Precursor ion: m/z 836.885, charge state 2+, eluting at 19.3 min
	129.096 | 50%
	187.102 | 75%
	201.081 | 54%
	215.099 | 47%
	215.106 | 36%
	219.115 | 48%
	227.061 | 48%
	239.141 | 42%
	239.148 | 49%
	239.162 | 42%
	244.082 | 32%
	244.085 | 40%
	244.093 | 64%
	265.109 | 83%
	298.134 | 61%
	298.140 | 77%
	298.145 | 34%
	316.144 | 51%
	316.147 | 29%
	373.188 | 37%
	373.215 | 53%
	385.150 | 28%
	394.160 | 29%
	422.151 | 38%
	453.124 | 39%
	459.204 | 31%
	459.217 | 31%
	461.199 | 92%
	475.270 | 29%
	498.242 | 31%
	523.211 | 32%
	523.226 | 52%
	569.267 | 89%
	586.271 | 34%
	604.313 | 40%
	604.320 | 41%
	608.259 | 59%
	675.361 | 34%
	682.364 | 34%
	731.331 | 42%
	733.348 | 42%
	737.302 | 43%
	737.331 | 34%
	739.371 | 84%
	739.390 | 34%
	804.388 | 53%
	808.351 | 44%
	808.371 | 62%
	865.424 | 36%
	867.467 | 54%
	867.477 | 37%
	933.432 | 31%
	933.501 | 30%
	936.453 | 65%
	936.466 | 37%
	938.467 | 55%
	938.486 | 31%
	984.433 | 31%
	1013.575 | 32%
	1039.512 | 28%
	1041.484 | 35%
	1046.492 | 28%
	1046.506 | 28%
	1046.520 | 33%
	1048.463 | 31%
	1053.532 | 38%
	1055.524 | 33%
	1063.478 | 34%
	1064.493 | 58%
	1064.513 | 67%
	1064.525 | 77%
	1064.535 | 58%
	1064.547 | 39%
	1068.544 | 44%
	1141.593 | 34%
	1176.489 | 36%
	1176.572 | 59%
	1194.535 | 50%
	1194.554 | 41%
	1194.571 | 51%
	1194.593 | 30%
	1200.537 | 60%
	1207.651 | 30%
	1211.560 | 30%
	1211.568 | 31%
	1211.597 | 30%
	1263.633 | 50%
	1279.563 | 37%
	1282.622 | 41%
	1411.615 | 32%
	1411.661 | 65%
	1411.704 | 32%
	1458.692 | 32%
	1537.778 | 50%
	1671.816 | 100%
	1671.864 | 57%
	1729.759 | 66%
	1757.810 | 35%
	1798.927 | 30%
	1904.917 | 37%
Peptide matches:
#1 DVTYEEAKQFAEEN - 99%
PTMs: none
Chemical formula: C72H105N17O29
Explained intensity: 23%
Bond coverage: 11 of 13
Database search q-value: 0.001
Protein match: Ras-related protein Rab-14 (RAB14, P61106)
Species: Homo sapiens
Measured neutral mass: 1671.755 Da
Order taken from the database: D1-V2, E13-N14
Annotation: 461.199 b4-H2O; 298.140 b3-H2O; 187.102 a2; 936.453 b8; 244.093 y2-H2O; 608.259 b5; 1064.493 b9; 1194.535 y10; 808.351 b7; 737.302 b6; 1282.622 b11; 1176.489 y10-H2O; 215.106 b2; 865.424 y7; 1458.692 y12; 523.211 internal-TYEE; 1411.615 b12; 1048.463 y9-NH3; 1211.560 b10; 316.147 b3; 475.270 internal-AKQF; 394.160 internal-TYE; 1046.492 b9-H2O

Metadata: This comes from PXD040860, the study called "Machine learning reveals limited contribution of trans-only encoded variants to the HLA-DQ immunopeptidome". Sample source (organism): Homo sapiens. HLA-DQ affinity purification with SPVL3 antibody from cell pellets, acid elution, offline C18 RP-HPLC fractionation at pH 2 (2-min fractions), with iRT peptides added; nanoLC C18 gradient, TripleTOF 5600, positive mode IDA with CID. Sample conditions: run type: fraction series; strain: IHW09075; material: HLA-homozygous B lymphoblastoid cells; medium: RPMI with 15% fetal bovine serum and sodium pyruvate; extract: HLA-DQ-bound peptides (SPVL3 antibody affinity eluate); fraction: RP-HPLC fraction 20. Digestion: none; peptides measured without protease treatment. Mass spectrometer: TripleTOF 5600.